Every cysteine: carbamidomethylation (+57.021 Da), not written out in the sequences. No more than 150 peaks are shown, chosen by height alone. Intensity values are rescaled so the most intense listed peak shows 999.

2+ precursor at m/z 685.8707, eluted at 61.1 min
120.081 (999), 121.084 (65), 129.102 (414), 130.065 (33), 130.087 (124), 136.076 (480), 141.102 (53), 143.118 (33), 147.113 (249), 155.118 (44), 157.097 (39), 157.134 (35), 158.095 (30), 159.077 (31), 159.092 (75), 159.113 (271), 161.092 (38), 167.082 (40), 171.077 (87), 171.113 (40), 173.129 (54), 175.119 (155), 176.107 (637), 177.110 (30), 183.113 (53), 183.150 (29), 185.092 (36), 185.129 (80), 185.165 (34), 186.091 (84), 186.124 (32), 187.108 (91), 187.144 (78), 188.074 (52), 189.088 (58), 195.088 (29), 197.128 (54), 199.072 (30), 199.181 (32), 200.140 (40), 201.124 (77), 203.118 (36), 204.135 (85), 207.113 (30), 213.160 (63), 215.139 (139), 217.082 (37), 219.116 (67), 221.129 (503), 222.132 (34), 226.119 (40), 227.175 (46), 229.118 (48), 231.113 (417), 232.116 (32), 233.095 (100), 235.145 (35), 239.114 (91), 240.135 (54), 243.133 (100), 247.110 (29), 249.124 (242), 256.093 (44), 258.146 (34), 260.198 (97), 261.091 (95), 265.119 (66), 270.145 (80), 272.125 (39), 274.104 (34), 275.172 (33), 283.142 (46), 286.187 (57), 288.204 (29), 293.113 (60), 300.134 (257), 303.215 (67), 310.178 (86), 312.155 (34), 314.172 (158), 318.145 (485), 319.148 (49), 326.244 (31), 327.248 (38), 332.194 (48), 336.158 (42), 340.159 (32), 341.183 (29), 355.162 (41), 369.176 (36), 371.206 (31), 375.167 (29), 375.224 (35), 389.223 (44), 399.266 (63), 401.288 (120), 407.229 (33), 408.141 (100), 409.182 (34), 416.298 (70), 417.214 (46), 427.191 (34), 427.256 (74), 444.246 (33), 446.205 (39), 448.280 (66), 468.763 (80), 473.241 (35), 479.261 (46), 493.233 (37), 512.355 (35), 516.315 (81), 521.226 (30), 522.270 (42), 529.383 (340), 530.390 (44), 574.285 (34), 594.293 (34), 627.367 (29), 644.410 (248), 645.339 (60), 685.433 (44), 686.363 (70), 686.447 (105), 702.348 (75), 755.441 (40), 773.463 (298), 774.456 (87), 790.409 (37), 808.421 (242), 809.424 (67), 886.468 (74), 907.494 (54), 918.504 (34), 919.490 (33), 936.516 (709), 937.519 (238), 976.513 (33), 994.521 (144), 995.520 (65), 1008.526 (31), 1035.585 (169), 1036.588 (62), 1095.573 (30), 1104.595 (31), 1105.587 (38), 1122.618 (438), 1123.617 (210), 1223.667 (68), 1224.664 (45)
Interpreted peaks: F immonium 120.081; F immonium 13C 121.084; y1-H2O+ 129.102; y1-NH3+ 130.087; Y immonium 136.076; y1+ 147.113; internal-SV-CO 159.113; internal-TS-CO 161.092; internal-TS-H2O 171.077; internal-SV 187.108; internal-TS 189.088; internal-IL-CO 199.181; internal-DI-CO 201.124; a2+ 221.129; a2+ 13C 222.132; internal-IL 227.175; internal-DI 229.118; b2-H2O+ 231.113; b2-H2O+ 13C 232.116; b2+ 249.124; internal-YE-CO 265.119; y2-NH3+ 286.187; internal-YE 293.113; y2+ 303.215; b3-H2O+ 318.145; b3-H2O+ 13C 319.148; b3+ 336.158; internal-YED 408.141; y3+ 416.298; b4-H2O+ 417.214; y7++ 468.763; y4-NH3+ 512.355; internal-YEDI 521.226; y4+ 529.383; y4+ 13C 530.390; y5+ 644.410; y6-H2O+ 755.441; y7-H2O+ 918.504; y7-NH3+ 919.490; y7+ 936.516; y7+ 13C 937.519; y8+ 1035.585; y8+ 13C 1036.588; y9-NH3+ 1105.587; y9+ 1122.618; y9+ 13C 1123.617; y10+ 1223.667; y10+ 13C 1224.664
Top candidate: FTSVYEDILRK (0.99)
Modifications: none
Theoretical neutral mass: 1369.7242 Da
Mass error: +2.0 ppm
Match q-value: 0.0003
From protein: Oligoendopeptidase F, putative (TDE_2001, Q73L64)
Residues: 540-550
Residues the ladder does not order: Y5-E6

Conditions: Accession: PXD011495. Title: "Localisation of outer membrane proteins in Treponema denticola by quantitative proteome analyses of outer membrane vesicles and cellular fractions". Sample species: Treponema denticola ATCC 35405. Conditions of this sample: strain: ATCC 35405. Proteolytic enzyme: trypsin. The spectra come from Q Exactive, and fragmentation was by HCD.